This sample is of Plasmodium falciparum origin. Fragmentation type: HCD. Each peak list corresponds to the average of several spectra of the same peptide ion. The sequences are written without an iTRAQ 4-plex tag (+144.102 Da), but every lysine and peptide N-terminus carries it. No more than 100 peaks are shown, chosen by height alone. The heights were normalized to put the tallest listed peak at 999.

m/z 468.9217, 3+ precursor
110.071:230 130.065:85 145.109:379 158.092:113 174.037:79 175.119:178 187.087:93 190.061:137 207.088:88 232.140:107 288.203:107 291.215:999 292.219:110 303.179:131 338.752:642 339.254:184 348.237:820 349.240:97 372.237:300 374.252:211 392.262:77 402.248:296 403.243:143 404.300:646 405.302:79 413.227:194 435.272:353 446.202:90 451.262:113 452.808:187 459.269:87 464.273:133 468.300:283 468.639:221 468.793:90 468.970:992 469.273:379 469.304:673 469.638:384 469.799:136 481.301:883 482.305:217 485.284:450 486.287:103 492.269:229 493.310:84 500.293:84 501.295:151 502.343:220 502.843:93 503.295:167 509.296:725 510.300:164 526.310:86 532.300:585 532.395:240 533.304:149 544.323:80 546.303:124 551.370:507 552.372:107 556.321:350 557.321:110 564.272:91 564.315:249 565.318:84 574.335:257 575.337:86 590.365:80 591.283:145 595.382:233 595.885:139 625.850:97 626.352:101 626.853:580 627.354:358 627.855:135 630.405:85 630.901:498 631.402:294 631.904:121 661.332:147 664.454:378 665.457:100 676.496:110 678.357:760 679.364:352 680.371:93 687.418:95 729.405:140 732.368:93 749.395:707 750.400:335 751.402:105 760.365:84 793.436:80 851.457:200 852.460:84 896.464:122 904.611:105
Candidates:
  LNHFANEFIR - 0.99
Mods: only the fixed ones
Formula: C62[13C]3H97N18[15N]O16
Monoisotopic mass: 1403.7432 Da
Residues the ladder does not order: L1-N2
Explained peaks: y(1) +R 175.119, y(2) +I 288.203, y(3) +F 435.272, y(4) +E 564.315, y(5) +N 678.357, y(6) +A 749.395, y(7) +F 896.464, b(2) +LN 372.237, b(3) +H 509.296, y(1)-NH3 158.092, y(4)-H2O 546.303, y(5)-NH3 661.332, y(6)-NH3 732.368, b(3)-NH3 492.269, a(3) 481.301, Imm-H 110.071, whole tag 145.109, a(3) iso1 482.305, b(3) iso1 510.300, y(4) iso1 565.318, y(5) iso1 679.364, y(5) iso2 680.371, y(6) iso1 750.400, y(6) iso2 751.402